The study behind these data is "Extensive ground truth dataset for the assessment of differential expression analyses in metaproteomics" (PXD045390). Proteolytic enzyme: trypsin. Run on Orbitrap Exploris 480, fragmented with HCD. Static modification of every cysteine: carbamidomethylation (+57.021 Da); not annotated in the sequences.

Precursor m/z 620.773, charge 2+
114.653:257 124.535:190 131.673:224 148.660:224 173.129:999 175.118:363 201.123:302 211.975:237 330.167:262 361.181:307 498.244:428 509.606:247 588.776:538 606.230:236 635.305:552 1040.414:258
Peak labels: 175.12: y1, 361.18: y3, 498.24: y4, 635.31: y5, 1040.41: y8, 201.12: b2, 330.17: b3, 173.13: a2, 588.78: precursor-CH4SO++
Leading candidate: SIEEM[+15.9949]HHADR
Certainty: firm
Alternative assignments: none found
PTMs: oxidation on M5
Elemental formula: C49H77N17O19S
Matched intensity: 71%
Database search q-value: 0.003
Cleavage: one end was not made by the enzyme
Order not fixed by the main ion series: S1-I2, E4-M5, A8-D9